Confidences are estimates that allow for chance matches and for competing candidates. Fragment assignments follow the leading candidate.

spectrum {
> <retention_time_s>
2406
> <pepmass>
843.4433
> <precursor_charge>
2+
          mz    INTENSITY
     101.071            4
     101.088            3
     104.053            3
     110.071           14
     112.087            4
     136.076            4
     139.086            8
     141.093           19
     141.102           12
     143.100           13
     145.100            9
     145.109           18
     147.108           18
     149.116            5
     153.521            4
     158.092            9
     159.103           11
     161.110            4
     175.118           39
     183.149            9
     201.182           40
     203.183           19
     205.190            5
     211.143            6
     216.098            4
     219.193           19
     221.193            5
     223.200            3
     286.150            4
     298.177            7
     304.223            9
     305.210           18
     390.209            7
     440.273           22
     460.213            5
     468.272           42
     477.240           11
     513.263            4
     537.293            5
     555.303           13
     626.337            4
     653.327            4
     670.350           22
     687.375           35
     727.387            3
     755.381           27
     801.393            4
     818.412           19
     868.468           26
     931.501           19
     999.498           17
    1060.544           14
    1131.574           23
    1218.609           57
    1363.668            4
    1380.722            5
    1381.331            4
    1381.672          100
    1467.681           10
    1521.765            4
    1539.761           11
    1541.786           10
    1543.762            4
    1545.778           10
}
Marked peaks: 175.118 [y1], 390.209 [y3], 477.240 [y4], 687.375 [y6], 818.412 [y7], 931.501 [y8], 1060.544 [y9], 1131.574 [y10], 1218.609 [y11], 468.272 [b1], 555.303 [b2], 626.337 [b3], 755.381 [b4], 868.468 [b5], 999.498 [b6], 158.092 [y1-NH3], 286.150 [y2-NH3], 460.213 [y4-NH3], 670.350 [y6-NH3], 801.393 [y7-NH3], 537.293 [b2-H2O], 440.273 [a1], 727.387 [a4], 183.149 [internal PL-CO], 211.143 [internal PL], 216.098 [internal SQ], 298.177 [internal PLS], 513.263 [internal PLSSQ], 101.071 [Q immonium], 104.053 [M immonium], 112.087 [R-NH3 immonium], 136.076 [Y immonium], 305.210 [cleaved tag]
Peptide call: (itraq8)-YSAELMPLSSQR
Conf.: 0.99
Mods: an iTRAQ 8-plex tag on the N-terminus; Molecular formula: C66[13C]7H120N19[15N]O23S; Mass error: -2.4 ppm; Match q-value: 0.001; Precursor neutral mass: 1684.872 Da

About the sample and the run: Sample from Prorocentrum donghaiense. Sample conditions: material: cells; medium: K medium in filtered seawater (30 psu); itraq mix: 19, 22, 25 and 28 °C, two biological replicates each. Proteins were subjected to digestion with trypsin. Spectra were acquired by HCD fragmentation; the instrument was Q Exactive.